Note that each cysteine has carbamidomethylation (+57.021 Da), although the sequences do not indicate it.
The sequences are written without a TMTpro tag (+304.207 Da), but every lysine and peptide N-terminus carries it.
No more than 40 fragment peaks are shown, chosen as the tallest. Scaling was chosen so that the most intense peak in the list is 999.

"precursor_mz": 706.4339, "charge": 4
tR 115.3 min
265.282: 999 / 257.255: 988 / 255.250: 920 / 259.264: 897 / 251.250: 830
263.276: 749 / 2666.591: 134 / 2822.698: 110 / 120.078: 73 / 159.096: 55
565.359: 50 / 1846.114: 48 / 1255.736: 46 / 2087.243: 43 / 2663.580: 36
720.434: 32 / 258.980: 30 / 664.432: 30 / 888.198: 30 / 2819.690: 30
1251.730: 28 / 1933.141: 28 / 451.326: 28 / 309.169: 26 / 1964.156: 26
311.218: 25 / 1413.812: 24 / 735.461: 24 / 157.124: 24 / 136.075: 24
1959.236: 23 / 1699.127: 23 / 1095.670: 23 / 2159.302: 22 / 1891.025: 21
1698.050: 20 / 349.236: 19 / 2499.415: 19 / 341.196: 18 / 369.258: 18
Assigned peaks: 451.326 is y1 | 565.359 is y2 | 664.432 is y3 | 735.461 is y4 | 369.258 is b1++ | 1846.114 is b8 | 1959.236 is b9 | 2159.302 is b11 | 720.434 is b11+++ | 2822.698 is precursor | 120.078 is immonium F
Assignment: KIATEKDFLEAVNK
Chance of being right: 90%
Precursor mass error: +0.2 ppm; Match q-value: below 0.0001

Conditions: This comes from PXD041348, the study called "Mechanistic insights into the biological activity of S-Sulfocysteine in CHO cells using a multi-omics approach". Organism of origin: Cricetulus griseus. Experimental condition: run type: fraction series; strain: CHO-K1 GS; material: cells; extract: tryptic peptides, high pH reversed-phase fraction; fraction: fraction 4. Protease: trypsin. Recorded on timsTOF Pro.